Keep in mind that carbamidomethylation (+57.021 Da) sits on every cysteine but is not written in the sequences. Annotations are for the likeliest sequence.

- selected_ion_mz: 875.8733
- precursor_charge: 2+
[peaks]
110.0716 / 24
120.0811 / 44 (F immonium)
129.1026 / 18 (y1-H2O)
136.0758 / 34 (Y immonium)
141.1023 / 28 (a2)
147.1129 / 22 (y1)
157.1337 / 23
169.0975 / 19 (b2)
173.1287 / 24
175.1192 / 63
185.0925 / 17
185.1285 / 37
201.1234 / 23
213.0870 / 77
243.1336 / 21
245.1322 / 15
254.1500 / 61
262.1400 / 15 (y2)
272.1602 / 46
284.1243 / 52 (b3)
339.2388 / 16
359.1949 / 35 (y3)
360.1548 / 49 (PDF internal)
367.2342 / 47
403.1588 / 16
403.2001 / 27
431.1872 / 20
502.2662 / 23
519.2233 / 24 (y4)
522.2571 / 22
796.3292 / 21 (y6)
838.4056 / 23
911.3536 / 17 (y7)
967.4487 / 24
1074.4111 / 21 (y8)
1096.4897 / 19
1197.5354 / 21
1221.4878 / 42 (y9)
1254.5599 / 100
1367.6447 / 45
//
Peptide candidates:
* APDFVFYDYNCPDK, probability 99%
Modified residues: only the fixed ones
Molecular formula: C81H107N17O25S
Theoretical neutral mass: 1749.7345 Da
Precursor mass error: -1.4 ppm
Observed mass: 1749.732 Da
Order not shown by the fragments: A1-P2, F4-V5, Y9-N10

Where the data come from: Species listed for the study: Spodoptera frugiperda and Trichoplusia ni. Experimental condition: strain: Sf21; material: cells; extract: tryptic peptides, high pH reversed-phase prefractionated; method: MaxQuant Andromeda peak list, HCD FTMS. Enzymatic digestion was performed using trypsin. Fragments with a clear isotope pattern were recalculated as singly charged ions.